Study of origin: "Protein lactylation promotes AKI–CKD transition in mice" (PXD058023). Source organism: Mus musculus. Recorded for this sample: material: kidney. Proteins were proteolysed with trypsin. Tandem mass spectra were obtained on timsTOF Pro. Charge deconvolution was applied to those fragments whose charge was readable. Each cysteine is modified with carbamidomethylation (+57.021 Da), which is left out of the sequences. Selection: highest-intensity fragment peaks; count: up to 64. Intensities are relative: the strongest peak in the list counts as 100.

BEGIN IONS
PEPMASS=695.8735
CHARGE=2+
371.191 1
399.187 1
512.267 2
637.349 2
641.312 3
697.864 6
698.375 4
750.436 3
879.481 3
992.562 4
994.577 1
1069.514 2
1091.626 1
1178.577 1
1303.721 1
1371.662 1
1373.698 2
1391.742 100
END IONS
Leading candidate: SPDVLEIEFK(hib)K
Conf.: 85%
Also possible: something else, probability 15%
Modified residues: hydroxyisobutyrylation on K10 | Monoisotopic mass: 1389.7391 Da | Precursor mass error: -4.8 ppm | Bonds covered: 6 of 10 | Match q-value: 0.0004 | Taxon: Mus musculus | Peptide ends: one end was not made by the enzyme | Residues whose order the peaks leave open: P2-D3, E8-K11
Peak identities: 371.191 is a4, 399.187 is b4, 512.267 is b5, 637.349 is y4, 641.312 is b6, 750.436 is y5, 879.481 is y6, 992.562 is y7, 1091.626 is y8, 1303.721 is y10